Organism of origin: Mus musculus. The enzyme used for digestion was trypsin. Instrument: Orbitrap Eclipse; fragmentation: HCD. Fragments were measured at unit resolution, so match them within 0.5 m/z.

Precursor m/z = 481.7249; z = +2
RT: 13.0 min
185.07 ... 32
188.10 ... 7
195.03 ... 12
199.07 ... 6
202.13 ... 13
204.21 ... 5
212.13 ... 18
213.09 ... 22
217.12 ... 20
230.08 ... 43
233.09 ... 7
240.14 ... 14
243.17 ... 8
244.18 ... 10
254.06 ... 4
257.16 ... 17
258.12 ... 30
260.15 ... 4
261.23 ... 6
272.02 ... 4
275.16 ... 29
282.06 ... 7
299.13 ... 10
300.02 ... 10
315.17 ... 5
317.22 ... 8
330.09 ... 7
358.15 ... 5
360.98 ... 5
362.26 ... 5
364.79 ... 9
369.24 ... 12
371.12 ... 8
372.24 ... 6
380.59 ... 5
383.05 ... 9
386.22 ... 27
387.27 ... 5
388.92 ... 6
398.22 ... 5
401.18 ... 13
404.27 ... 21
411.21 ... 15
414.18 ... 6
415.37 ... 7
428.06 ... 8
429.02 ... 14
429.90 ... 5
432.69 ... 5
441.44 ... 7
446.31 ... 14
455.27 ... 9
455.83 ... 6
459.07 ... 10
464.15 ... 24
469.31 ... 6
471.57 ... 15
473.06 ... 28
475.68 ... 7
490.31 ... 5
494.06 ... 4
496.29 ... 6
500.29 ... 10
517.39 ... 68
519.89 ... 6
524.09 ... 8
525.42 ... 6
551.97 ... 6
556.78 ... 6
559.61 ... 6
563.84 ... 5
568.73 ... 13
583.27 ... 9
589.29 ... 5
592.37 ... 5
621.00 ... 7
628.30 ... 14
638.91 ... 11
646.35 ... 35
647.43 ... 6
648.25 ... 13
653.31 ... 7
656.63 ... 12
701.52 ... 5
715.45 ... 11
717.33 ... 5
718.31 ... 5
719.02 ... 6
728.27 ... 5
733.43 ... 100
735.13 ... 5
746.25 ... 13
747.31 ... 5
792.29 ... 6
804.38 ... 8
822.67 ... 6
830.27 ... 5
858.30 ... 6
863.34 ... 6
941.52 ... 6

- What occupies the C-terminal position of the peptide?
  K, that is, lysine.

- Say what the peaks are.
  y2 +QK 275.16, y3 +E 404.27, y4 +L 517.39, y5 +E 646.35, y6 +S 733.43, b2 +DN 230.08, b3 +S 317.22, b4 +E 446.31, y2-H2O 257.16, y3-H2O 386.22, y4-NH3 500.29, y6-H2O 715.45, b2-H2O 212.13, b2-NH3 213.09, b3-H2O 299.13, a2 202.13, precursor-H2O++ 473.06, y5 M+1 647.43

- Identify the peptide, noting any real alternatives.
  DNSELEQK (0.99)

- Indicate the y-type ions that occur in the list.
  y2, y3, y4, y5 and y6.

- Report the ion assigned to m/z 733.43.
  At m/z 733.43: y6, corresponding to the last 6 residues (SELEQK), charge 1+.